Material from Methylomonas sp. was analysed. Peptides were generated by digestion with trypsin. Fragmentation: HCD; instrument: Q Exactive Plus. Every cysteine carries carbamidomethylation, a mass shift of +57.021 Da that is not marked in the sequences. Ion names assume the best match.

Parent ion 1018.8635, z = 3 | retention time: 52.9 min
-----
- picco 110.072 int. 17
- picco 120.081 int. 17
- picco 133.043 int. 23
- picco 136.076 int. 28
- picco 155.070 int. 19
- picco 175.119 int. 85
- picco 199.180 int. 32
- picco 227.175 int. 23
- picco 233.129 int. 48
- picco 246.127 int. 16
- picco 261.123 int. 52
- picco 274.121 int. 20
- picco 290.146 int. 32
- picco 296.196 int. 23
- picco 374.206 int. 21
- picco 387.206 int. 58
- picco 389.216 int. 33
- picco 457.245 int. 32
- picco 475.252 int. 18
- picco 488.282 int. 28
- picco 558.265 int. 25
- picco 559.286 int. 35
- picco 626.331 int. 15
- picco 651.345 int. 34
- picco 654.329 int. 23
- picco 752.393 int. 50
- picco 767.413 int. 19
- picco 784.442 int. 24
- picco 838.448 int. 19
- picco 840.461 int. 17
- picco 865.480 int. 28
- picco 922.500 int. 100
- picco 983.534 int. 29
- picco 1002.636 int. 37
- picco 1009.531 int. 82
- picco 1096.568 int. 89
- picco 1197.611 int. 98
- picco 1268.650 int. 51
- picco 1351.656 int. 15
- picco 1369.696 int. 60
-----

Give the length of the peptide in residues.
It has 28 residues.

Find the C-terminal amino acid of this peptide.
Arginine [R].

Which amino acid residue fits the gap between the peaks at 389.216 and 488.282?
The gap amounts to 99.066; the matching residue is valine (V) at residue mass 99.068.

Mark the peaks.
175.12 y(1) +R, 290.15 y(2) +D, 389.22 y(3) +V, 488.28 y(4) +V, 651.35 y(5) +Y, 752.39 y(6) +T, 865.48 y(7) +L, 922.50 y(8) +G, 1009.53 y(9) +S, 1096.57 y(10) +S, 1197.61 y(11) +T, 1268.65 y(12) +A, 1369.70 y(13) +T, 227.18 b(2) +II, 387.21 b(3) +C, 784.44 b(7), 983.53 b(9) +AQ, 654.33 b(6)-17, 767.41 b(7)-17, 838.45 b(8)-17, 199.18 a(2), 233.13 int PY-28, 246.13 int IC-28, 261.12 int PY, 274.12 int IC, 374.21 int PYL, 475.25 int TPYL, 133.04 immonium C(cam), 136.08 immonium Y

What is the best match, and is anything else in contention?
IICIGNLAQIDTPYLTATSSGLTYVVDR
Estimated probability: 99%

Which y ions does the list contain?
y1, y2, y3, y4, y5, y6, y7, y8, y9, y10, y11, y12 and y13.

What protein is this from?
Phosphate starvation-inducible protein PhoH (A1332_10600, A0A177MK52, Methylomonas methanica), residues 415 to 442 (shared; other genes: 2).

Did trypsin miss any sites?
None present.

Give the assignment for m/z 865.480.
m/z 865.480 is identified as y(7), representing the last 7 residues (LTYVVDR), charge 1+.